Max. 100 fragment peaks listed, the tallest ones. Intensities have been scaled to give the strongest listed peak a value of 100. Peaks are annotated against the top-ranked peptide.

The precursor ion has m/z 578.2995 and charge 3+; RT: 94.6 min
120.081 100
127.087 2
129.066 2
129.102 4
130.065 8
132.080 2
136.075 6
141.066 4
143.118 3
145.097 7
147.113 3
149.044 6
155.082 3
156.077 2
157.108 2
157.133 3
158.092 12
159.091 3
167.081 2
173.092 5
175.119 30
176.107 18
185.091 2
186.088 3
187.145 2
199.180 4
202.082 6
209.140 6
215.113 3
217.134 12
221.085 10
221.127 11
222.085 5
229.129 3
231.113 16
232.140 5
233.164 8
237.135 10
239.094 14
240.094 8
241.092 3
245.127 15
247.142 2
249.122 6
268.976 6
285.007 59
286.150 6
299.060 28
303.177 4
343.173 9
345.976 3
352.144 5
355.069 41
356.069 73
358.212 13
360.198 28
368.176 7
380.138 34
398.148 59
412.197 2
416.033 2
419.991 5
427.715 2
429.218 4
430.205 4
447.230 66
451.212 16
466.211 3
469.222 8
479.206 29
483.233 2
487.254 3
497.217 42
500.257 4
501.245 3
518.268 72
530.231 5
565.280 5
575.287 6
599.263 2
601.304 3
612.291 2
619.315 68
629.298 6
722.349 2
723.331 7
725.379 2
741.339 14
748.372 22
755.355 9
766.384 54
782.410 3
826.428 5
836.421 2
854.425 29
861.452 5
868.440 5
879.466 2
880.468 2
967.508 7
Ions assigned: y1 +R at 175.12; y3 +GA at 303.18; y4 +G at 360.20; y5 +S at 447.23; y6 +A at 518.27; y7 +T at 619.32; y8 +F at 766.38; y9 +I at 879.47; b3 +EMH at 398.15; b4 +V at 497.22; b6 +PF at 741.34; b7 +L at 854.43; b7++ at 427.72; b8 +I at 967.51; y1-H2O at 157.11; y1-NH3 at 158.09; y2-NH3 at 229.13; y3-NH3 at 286.15; y4-NH3 at 343.17; y5-H2O at 429.22; y5-NH3 at 430.21; y5-H2O++ at 215.11; y6-H2O at 500.26; y6-NH3 at 501.25; y7-H2O at 601.30; y8-H2O at 748.37; y9-H2O at 861.45; b3-H2O at 380.14; b4-H2O at 479.21; b6-H2O at 723.33; a4 at 469.22; a7 at 826.43; int GA at 129.07; int TA-CO at 145.10; int TA-H2O at 155.08; int TA at 173.09; int GGA at 186.09; int SGG at 202.08; int HV-CO at 209.14; int PF-CO at 217.13; int FT-CO at 221.13; int FT-H2O at 231.11; int HV at 237.14; int PF at 245.13; int FT at 249.12; int PFL at 358.21; int MHV at 368.18; imm(F) at 120.08
Plausible peptides:
1. EMHVPFLIFTASGGAR	0.99
Calculated monoisotopic mass: 1731.8767 Da
Matched intensity: 67%
Backbone bonds with an ion: 11 of 15
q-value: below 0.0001
Protein match: Acetyl-coenzyme A carboxylase carboxyl transferase subunit beta (accD, A0A0B6AWI5)
Order not fixed by the main ion series: E1-H3, P5-F6, G14-A15

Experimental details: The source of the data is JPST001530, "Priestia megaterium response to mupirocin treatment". Sample origin: Priestia megaterium NBRC 15308 = ATCC 14581. Recorded for this sample: strain: NBRC 15308 (ATCC 14581). Proteins were digested with trypsin. These spectra were measured on Q Exactive.